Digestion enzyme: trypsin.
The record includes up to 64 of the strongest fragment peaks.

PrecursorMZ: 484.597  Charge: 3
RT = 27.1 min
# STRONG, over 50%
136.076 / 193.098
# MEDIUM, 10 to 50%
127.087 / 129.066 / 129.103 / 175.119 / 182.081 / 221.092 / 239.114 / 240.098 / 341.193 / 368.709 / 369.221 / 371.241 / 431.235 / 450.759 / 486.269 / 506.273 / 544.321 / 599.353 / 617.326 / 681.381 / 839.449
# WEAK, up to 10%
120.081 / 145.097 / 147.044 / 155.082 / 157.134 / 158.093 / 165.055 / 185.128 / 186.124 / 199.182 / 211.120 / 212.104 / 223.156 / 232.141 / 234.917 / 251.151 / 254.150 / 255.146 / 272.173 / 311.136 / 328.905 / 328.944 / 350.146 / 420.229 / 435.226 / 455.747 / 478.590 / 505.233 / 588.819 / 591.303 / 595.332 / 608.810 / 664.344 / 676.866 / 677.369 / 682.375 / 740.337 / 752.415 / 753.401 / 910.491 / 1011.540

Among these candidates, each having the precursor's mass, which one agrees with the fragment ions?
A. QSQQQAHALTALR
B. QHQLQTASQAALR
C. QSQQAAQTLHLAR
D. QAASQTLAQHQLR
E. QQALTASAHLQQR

Option E, QQALTASAHLQQR.

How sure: 0.99
Annotated peaks: 158.09 [y1-NH3]; 175.12 [y1]; 239.11 [b2-H2O]; 240.10 [b2-NH3]; 311.14 [b3-NH3]; 341.19 [y5²⁺]; 420.23 [y7²⁺]; 431.24 [y3]; 455.75 [y8²⁺]; 478.59 [precursor-H2O³⁺]; 506.27 [y9²⁺]; 544.32 [y4]; 681.38 [y5]; 752.42 [y6]; 839.45 [y7]; 910.49 [y8]; 1011.54 [y9]